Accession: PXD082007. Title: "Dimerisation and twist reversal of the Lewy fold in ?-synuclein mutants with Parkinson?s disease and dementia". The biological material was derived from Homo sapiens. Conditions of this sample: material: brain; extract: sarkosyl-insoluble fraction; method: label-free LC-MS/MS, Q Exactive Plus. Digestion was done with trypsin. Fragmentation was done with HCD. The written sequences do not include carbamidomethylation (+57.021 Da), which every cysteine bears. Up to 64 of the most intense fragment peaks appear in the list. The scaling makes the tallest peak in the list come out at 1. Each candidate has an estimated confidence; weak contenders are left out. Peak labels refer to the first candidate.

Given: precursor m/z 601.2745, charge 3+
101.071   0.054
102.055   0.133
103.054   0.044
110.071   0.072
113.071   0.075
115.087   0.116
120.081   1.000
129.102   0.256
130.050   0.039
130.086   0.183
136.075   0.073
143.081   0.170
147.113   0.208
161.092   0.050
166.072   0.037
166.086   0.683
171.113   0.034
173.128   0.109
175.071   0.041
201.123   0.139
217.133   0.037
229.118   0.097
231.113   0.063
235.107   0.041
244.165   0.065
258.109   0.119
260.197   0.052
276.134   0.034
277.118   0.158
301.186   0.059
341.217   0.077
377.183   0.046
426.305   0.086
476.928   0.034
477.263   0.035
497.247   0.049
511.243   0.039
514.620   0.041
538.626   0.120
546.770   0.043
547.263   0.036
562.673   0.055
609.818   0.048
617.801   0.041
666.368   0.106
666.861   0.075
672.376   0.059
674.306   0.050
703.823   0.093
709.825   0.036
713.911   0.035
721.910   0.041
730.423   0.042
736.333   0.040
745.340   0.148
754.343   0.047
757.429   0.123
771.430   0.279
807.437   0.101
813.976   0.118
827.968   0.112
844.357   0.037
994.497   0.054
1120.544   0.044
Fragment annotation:
166.09: y(1) +F
143.08: b(2) +AA
258.11: b(3) +D
511.24: b(9)++
1120.54: b(10) +V
617.80: b(11)++ +N
703.82: b(13)++ +DG
754.34: b(14)++ +T
277.12: y(2)-H2O
745.34: b(14)-H2O++
115.09: a(2)
276.13: internal FQ
101.07: imm(Q)
102.06: imm(E)
110.07: imm(H)
120.08: imm(F)
Possible identities:
1) AADFQLHTHVNDGTEF (99%)
Elemental formula: C79H112N22O27 | Mass error: -2.8 ppm | Bond coverage: 8 of 15 | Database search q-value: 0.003 | Measured neutral mass: 1800.802 Da | Residues the ladder does not order: F4-H9, D12-G13